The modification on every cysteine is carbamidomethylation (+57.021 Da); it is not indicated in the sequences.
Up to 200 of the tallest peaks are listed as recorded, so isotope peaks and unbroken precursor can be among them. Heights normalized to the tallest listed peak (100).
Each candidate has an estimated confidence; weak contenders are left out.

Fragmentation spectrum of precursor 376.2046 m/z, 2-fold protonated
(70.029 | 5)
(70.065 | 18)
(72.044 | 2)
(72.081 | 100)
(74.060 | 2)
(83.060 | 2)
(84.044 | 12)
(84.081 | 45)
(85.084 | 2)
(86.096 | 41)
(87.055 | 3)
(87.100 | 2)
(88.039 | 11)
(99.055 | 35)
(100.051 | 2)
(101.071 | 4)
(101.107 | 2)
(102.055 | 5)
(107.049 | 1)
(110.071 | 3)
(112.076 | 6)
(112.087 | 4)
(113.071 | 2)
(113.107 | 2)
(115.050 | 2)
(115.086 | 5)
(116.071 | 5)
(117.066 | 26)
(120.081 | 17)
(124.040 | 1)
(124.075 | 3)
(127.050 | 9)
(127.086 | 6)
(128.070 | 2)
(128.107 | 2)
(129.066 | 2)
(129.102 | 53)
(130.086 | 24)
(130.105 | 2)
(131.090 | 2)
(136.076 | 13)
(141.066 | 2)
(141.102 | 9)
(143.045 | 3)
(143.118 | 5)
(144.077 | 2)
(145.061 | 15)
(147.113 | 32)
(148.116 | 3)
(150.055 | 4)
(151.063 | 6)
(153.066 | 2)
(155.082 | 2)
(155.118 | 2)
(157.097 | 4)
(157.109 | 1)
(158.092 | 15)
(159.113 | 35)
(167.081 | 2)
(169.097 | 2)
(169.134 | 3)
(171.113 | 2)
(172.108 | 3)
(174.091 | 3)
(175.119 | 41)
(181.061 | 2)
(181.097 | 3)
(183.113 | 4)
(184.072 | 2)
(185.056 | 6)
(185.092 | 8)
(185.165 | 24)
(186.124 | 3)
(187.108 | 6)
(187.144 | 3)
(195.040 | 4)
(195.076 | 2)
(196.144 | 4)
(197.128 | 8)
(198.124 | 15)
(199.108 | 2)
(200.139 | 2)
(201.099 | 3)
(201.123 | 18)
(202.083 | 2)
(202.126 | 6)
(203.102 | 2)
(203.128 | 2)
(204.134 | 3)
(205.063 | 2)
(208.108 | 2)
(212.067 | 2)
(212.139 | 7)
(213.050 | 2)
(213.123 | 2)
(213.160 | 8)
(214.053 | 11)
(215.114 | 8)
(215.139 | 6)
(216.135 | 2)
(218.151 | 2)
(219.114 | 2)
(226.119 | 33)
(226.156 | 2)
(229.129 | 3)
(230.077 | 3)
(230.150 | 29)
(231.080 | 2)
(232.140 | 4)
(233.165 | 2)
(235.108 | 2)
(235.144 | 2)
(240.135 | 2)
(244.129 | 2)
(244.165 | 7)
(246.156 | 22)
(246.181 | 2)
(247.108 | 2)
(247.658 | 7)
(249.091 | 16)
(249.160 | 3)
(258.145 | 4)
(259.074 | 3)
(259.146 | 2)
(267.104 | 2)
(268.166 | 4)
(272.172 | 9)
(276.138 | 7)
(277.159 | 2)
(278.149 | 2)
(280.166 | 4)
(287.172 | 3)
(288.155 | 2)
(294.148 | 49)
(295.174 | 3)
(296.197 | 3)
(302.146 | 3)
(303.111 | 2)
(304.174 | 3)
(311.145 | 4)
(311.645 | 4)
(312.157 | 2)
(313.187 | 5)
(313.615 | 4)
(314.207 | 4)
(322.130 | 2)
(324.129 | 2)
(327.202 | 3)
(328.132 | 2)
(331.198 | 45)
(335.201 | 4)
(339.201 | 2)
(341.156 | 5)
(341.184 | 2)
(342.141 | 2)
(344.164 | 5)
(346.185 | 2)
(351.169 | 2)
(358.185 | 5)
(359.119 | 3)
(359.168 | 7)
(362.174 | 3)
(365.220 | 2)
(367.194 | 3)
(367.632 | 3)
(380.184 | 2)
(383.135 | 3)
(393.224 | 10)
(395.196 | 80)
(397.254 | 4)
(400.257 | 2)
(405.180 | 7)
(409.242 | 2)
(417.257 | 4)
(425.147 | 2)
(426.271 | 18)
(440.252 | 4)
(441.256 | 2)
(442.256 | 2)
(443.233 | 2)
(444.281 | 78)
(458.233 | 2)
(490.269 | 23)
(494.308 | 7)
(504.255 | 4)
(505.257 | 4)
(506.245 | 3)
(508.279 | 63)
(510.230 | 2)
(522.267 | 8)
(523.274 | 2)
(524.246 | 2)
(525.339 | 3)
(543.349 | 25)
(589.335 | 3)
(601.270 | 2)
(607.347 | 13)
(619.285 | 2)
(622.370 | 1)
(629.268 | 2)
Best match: GSVLTM(ox)K (prob. 99%)
Mods: oxidation on M6
Elemental formula: C31H58N8O11S
Theoretical neutral mass: 750.3946 Da
Mass error: +0.1 ppm
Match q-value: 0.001
Protein's organism: Pisum sativum
Observed mass: 750.395 Da
Fragment annotation:
72.081  imm. V
74.060  imm. T
84.081  imm. K-NH3
85.084  imm. K-NH3 M+1
86.096  imm. L/I
87.100  imm. L/I M+1
101.107  imm. K
117.066  a2
127.050  b2-H2O
129.102  y1-H2O
130.086  y1-NH3
130.105  y1-H2O M+1
131.090  y1-NH3 M+1
145.061  b2
147.113  y1
148.116  y1 M+1
216.135  a3
226.119  b3-H2O
230.150  y2-CH4SO
244.129  b3
276.138  y2-H2O
294.148  y2
295.174  y5-H2O++
296.197  int VLT-H2O
304.174  y5++
314.207  int VLT
331.198  y3-CH4SO
339.201  b4-H2O
344.164  int LTM(ox)-H2O
362.174  int LTM(ox)
395.196  y3
440.252  b5-H2O
441.256  b5-H2O M+1
444.281  y4-CH4SO
490.269  y4-H2O
508.279  y4
543.349  y5-CH4SO
589.335  y5-H2O
607.347  y5

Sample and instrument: Sample organism: Lathyrus oleraceus. Sample conditions: material: chloroplast membrane fraction; extract: sucrose gradient membrane fraction, in-gel tryptic digest. The proteins were cleaved with trypsin. Measured on Orbitrap Eclipse.